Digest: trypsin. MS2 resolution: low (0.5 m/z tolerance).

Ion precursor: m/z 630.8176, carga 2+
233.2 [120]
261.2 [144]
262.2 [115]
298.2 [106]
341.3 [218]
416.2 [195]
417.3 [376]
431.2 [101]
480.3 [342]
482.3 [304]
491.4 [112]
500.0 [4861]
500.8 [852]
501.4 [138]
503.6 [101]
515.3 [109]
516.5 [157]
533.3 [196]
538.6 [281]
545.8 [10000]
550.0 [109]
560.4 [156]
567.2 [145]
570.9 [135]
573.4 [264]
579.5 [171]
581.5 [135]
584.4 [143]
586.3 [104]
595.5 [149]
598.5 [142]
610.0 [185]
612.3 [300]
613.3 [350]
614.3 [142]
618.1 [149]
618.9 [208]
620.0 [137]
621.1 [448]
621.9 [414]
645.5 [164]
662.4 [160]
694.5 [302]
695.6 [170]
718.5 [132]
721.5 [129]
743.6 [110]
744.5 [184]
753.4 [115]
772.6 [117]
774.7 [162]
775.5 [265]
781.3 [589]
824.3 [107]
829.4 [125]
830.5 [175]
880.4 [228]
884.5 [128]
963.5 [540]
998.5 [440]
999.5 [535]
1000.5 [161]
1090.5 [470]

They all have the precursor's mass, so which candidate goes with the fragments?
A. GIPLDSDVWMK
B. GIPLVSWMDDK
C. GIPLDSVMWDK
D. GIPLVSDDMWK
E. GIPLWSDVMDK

B = GIPLVSWMDDK.

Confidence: 0.99
Peak assignments:
545.8  y9²⁺
781.3  y6
999.5  b9
1090.5  y9
480.3  b5
880.4  y7
1000.5  b9+i